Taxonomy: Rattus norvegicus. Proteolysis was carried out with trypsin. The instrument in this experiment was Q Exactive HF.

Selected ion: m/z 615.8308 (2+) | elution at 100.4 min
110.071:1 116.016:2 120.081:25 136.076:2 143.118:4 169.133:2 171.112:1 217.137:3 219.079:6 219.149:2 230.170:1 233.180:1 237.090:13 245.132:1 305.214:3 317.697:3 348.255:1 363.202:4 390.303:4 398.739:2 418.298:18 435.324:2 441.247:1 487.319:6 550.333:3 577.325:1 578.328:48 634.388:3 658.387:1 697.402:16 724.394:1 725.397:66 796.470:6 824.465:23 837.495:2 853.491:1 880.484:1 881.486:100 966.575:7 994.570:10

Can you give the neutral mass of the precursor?
The neutral mass is 1229.647 Da, from (m/z − 1.00728) × 2.

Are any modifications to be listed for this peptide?
Yes: a TMTpro tag on the N-terminus and carbamidomethylation on C2.

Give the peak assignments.
* 237.090 = y2+
* 418.298 = b1+
* 578.328 = b2+
* 725.397 = b3+
* 824.465 = b4+
* 881.486 = b5+
* 994.570 = b6+
* 219.079 = y2-H2O+
* 390.303 = a1+
* 550.333 = a2+
* 697.402 = a3+
* 796.470 = a4+
* 853.491 = a5+
* 966.575 = a6+
* 143.118 = int GL-CO
* 171.112 = int GL
* 217.137 = int LM-CO
* 245.132 = int LM
* 120.081 = imm F
* 305.214 = intact tag

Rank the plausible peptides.
[+304.2071]-LC[+57.0215]FVGLMS, 99%

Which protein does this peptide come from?
Sodium/potassium-transporting ATPase subunit alpha-2 (Atp1a2, P06686), residues 580 to 587; the same sequence is also encoded elsewhere (other genes: 1).

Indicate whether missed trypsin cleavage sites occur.
Missed cleavages: none.

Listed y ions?
y2.